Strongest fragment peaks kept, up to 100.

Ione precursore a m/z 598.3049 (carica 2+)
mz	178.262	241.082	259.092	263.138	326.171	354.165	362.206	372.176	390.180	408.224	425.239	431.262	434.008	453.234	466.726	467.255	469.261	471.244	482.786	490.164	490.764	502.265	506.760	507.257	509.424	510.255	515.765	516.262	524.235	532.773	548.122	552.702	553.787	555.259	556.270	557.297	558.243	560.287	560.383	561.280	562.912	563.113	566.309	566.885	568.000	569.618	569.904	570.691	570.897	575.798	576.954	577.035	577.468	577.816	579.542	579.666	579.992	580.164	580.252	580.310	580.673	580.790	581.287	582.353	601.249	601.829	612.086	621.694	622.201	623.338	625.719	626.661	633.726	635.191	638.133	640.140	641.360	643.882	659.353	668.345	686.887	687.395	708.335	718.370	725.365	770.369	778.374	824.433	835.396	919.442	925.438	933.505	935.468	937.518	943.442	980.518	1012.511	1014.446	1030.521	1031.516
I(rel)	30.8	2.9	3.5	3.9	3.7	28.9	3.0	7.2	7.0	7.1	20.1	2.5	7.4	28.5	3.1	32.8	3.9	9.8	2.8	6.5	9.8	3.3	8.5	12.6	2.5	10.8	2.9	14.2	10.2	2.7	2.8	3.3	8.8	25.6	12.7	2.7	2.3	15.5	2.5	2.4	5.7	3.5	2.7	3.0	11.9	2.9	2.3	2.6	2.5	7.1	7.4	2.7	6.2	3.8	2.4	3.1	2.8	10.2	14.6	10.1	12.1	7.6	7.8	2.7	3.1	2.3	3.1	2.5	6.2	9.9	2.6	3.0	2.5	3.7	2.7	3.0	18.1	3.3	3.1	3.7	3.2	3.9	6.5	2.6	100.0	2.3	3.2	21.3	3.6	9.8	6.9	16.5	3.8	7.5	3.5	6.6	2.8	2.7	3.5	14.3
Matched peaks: y3 +NKF (408.224), y4 +M(+15.99) (555.259), y5 +L (668.345), y6 +G (725.365), y7 +V (824.433), y8 +L (937.518), y8(2+) (469.261), b2 +EE (259.092), b3 +L (372.176), b4 +V (471.244), b9 (1030.521), b9(2+) (515.765), y6-NH3 (708.335), b2-H2O (241.082), b3-H2O (354.165), b4-H2O (453.234), b5-H2O (510.255), b6-H2O (623.338), b7-H2O (770.369), b9-H2O (1012.511), b9-H2O(2+) (506.760), parent-CH4SO(2+) (566.309), int. M(+15.99)NK (390.180)
First choice: EELVGLM(+15.99)NKF
P(correct): 0.99
Modified residues: oxidation on M7; Monoisotopic mass: 1194.5955 Da; Precursor mass error: -0.2 ppm; Backbone bonds with an ion: 7 of 9; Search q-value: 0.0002; Protein: Carbonyl reductase [NADPH] 1 (CBR1, P16152); Species: Homo sapiens; Neutral mass: 1194.595 Da; Order not shown by the fragments: N8-K9

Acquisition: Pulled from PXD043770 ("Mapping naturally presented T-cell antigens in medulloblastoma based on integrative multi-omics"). Derived from Homo sapiens. Note that the peptides were measured with no protease digestion. Peptides were fragmented with CID and the spectra were recorded on Orbitrap Fusion Lumos.